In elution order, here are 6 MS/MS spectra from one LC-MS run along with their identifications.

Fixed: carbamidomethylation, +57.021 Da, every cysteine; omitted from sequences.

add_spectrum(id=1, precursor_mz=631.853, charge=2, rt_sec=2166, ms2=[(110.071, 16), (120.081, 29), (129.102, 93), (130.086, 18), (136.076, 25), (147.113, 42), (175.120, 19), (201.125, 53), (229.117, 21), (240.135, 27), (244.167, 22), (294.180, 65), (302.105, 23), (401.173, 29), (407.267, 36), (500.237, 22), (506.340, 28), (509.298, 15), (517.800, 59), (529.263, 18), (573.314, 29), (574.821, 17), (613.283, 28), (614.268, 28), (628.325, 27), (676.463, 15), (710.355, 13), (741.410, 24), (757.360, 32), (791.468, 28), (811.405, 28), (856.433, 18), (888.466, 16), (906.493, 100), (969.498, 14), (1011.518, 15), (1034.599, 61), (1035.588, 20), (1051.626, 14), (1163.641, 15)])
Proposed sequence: VEKDDAVVLFK, probability 0.99
Mods: none
Theoretical neutral mass: 1261.6918 Da
Order not fixed by the main ion series: D5-V7
Fragment matches: 120.081 is Imm-F; 129.102 is y1-18; 130.086 is y1-17; 147.113 is y1; 201.125 is a2; 229.117 is b2; 294.180 is y2; 407.267 is y3; 506.340 is y4; 517.800 is y9^2; 573.314 is y10-18^2; 757.360 is b7; 791.468 is y7; 856.433 is b8; 888.466 is y8-18; 906.493 is y8; 1034.599 is y9; 1163.641 is y10

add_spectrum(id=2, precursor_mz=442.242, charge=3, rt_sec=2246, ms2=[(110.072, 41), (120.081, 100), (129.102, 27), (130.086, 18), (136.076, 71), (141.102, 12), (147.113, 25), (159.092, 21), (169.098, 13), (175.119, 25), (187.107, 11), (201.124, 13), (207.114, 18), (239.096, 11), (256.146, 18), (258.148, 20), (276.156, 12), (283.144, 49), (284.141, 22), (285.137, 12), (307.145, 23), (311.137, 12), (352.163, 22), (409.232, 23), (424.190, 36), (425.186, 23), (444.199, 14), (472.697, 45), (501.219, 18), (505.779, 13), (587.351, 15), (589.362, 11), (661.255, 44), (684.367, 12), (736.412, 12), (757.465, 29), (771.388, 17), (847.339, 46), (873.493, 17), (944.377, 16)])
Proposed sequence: VDVHHFSLLEK at M+1, probability 0.99
Mods: none
Theoretical neutral mass: 1322.6983 Da
Order not fixed by the main ion series: V1-V3, S7-L9
Fragment matches: 110.072 is Imm-H; 120.081 is Imm-F; 129.102 is y1-18; 130.086 is y1-17; 147.113 is y1; 187.107 is a2; 258.148 is y2-18; 276.156 is y2; 352.163 is int DVH; 505.779 is y8^2; 589.362 is y5; 736.412 is y6; 873.493 is y7

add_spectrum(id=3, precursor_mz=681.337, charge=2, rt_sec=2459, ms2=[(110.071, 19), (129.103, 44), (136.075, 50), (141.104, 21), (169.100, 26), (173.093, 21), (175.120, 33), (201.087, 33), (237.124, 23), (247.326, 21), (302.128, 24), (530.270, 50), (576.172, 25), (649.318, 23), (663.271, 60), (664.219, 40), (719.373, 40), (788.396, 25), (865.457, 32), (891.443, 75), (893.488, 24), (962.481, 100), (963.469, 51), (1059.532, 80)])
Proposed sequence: AETPAGDMSLNVR at M+1, probability 0.99
Mods: none
Theoretical neutral mass: 1359.6453 Da
Order not fixed by the main ion series: A1-E2, G6-V12
Fragment matches: 141.104 is int PA-28; 169.100 is int PA; 173.093 is a2; 175.120 is y1; 201.087 is b2; 530.270 is y10^2; 891.443 is y8; 962.481 is y9; 1059.532 is y10

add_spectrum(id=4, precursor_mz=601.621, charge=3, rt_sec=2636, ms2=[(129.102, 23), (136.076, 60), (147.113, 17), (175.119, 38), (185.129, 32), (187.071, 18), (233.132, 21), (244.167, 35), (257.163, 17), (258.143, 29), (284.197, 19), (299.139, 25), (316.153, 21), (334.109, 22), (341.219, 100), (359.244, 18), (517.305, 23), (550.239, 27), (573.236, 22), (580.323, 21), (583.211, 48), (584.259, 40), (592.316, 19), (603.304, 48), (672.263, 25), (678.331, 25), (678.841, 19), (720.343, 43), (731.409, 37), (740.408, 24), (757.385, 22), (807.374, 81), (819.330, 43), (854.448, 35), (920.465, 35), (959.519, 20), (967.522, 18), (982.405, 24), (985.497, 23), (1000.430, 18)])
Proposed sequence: GEM(ox)ISDGELNSHDILR at M+1, probability 0.90
Mods: oxidation on M3
Theoretical neutral mass: 1800.8312 Da
Order not fixed by the main ion series: G1-E2, S5-E8, S11-L15
Fragment matches: 175.119 is y1; 187.071 is b2; 334.109 is b3; 678.331 is y12^2; 740.408 is y6; 854.448 is y7; 967.522 is y8

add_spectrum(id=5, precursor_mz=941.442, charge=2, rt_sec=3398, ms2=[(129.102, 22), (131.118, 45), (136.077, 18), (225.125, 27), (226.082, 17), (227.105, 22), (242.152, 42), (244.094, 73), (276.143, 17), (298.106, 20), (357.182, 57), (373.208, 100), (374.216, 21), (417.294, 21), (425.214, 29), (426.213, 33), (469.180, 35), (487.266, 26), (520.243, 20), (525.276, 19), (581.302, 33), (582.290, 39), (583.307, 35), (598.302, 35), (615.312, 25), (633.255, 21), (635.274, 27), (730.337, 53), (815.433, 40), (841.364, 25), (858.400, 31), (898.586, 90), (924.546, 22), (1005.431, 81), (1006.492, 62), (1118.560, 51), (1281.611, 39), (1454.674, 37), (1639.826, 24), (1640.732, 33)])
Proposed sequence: IQDAGDYLFQDQNPEK at M+1, probability 0.99
Mods: none
Theoretical neutral mass: 1879.8588 Da
Order not fixed by the main ion series: I1-Q2, A4-D6, L8-F9, Q12-N13, P14-K16
Fragment matches: 129.102 is y1-18; 136.077 is Imm-Y; 225.125 is b2-17; 242.152 is b2; 244.094 is int DAG; 357.182 is b3; 373.208 is y3; 615.312 is y5; 730.337 is y6; 841.364 is y7-17; 858.400 is y7; 1118.560 is y9; 1281.611 is y10

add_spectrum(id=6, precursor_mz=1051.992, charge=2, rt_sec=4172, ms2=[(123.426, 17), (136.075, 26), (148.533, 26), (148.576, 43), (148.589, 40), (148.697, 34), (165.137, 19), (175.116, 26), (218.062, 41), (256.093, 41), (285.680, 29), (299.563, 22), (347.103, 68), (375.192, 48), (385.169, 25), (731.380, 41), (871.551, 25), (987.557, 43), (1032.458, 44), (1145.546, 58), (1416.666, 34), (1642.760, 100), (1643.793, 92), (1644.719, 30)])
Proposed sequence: GCEIPEGTIIGEDAVADAER at M+1, probability 0.90
Mods: only the fixed ones
Theoretical neutral mass: 2100.9634 Da
Order not fixed by the main ion series: G1-C2, P5-I9, G11-D13, A14-D17, A18-E19
Fragment matches: 175.116 is y1; 218.062 is b2; 347.103 is b3; 375.192 is y3; 385.169 is int PEGT; 731.380 is y7; 1032.458 is y10; 1145.546 is y11; 1642.760 is y16

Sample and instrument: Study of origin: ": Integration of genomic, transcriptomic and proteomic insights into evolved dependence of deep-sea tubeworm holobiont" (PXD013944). Proteolysis: trypsin. Measurements were performed with LTQ Orbitrap as the instrument.